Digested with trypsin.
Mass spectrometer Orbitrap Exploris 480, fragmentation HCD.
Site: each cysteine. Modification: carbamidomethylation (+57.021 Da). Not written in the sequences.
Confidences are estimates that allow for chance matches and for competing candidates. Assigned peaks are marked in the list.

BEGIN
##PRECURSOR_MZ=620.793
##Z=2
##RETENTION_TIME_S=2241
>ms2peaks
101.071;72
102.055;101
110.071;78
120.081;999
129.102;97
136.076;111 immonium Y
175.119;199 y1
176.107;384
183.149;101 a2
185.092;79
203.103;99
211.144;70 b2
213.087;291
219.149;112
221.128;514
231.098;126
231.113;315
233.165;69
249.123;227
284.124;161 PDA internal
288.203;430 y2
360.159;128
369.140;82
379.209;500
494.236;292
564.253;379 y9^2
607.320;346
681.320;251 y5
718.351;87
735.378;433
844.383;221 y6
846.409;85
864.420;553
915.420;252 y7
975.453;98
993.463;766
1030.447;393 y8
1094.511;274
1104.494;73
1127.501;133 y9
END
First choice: LPDAYYDDLR [99%]
Mods: none | Monoisotopic mass: 1239.5772 Da | Bond coverage: 7 of 9 | Precursor neutral mass: 1239.571 Da